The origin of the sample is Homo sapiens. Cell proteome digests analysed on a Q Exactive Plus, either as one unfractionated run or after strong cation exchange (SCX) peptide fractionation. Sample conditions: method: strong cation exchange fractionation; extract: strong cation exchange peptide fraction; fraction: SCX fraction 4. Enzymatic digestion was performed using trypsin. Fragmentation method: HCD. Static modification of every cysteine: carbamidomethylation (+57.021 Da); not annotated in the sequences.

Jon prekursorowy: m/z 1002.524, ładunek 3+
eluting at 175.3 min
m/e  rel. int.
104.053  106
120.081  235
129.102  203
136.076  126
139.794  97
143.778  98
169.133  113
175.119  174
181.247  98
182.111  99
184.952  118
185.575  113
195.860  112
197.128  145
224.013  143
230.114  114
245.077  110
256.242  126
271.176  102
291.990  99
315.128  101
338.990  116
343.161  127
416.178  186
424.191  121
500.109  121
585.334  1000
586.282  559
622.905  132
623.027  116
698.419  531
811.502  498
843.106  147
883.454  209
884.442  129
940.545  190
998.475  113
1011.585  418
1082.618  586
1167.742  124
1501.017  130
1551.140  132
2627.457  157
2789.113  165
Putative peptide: GLTQADPSLDPTSTPVDNLAAEILPAELR as its M+1 isotope
Estimated confidence: 90%
PTMs: none | Molecular formula: C130H214N34O47 | Cleavages seen: 10 of 28 | Source protein: Protein Hook homolog 2 (HOOK2, Q96ED9) | Order not fixed by the main ion series: G1-D6, P7-L9, P11-L19, P25-L28
Peak labels: 175.119 = y1, 585.334 = y5, 698.419 = y6, 811.502 = y7, 940.545 = y8, 1011.585 = y9, 1082.618 = y10, 586.282 = b6, 883.454 = b9, 998.475 = b10, 271.176 = y2-NH3, 169.133 = internal PV-CO, 197.128 = internal PV, 230.114 = internal TQ, 315.128 = internal QAD, 343.161 = internal DNL, 416.178 = internal TQAD